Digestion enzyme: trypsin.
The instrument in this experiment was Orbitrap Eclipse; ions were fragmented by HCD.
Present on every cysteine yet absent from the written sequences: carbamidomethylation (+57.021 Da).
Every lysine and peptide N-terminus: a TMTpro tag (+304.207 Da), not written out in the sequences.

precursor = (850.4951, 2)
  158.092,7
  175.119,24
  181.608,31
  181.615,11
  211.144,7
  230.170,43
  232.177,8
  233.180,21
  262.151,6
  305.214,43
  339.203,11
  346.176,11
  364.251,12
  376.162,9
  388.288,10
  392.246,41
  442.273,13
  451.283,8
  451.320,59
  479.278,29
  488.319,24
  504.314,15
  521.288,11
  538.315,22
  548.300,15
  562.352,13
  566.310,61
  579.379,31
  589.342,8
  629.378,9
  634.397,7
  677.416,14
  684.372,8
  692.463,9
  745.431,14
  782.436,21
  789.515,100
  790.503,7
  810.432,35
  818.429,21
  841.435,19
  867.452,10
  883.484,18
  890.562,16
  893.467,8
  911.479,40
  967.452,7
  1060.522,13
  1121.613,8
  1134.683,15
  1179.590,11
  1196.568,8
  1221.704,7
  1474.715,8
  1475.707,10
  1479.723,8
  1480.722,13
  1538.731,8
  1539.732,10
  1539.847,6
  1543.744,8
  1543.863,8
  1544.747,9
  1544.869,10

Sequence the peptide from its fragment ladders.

Charge 2+ and m/z 850.4951 put the neutral mass of the precursor at 1698.976 Da.

y ladder (C-terminus first), start = water + proton (19.018):
y1 451.320: +432.302 = K(+304.21)
y2 579.379: +128.059 = Q
y3 692.463: +113.084 = L/I
y4 789.515: +97.052 = P
y5 890.562: +101.047 = T
y7 1134.683: +244.121 = a gap that may be F + P, or L/I + M (this step gives no order)
From the last y ion to the intact peptide (MH+): 565.30 = a gap that may be C(+57.02) + T, or F + N, or M(+15.99) + N, after taking off the terminal +304.21 (this step gives no order)

b ladder, read from the N-terminal end, beginning with a proton (1.007):
b1 392.246: +391.239 = S with the terminal +304.21
b2 479.278: +87.032 = S
b3 566.310: +87.032 = S
b5 810.432: +244.122 = a gap that may be F + P, or L/I + M (this step gives no order)
b6 911.479: +101.047 = T
b8 1121.613: +210.134 = a gap that may be L/I + P (this step gives no order)
From the end of the b ladder to the whole peptide (MH+, less water): 560.36 = a gap that may be K(+304.21) + Q (this step gives no order)

What the steps support is SSS<244.122>TPLQK; they leave the rest open. Leu and Ile weigh the same, so both are written L.

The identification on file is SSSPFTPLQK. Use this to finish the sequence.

PF accounts for the 244.122 gap (calc. 244.121).
The whole peptide comes to 1698.980 Da, against 1698.976 measured.

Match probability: 0.99
Interpreted peaks:
211.144,internal-PL
305.214,cleaved tag
339.203,internal-PLQ
346.176,internal-PFT
364.251,a1
392.246,b1
451.283,a2
451.320,y1
479.278,b2
538.315,a3
548.300,b3-H2O
562.352,y2-NH3
566.310,b3
579.379,y2
684.372,internal-PFTPLQ
692.463,y3
782.436,a5
789.515,y4
810.432,b5
883.484,a6
890.562,y5
893.467,b6-H2O
911.479,b6
1121.613,b8
1134.683,y7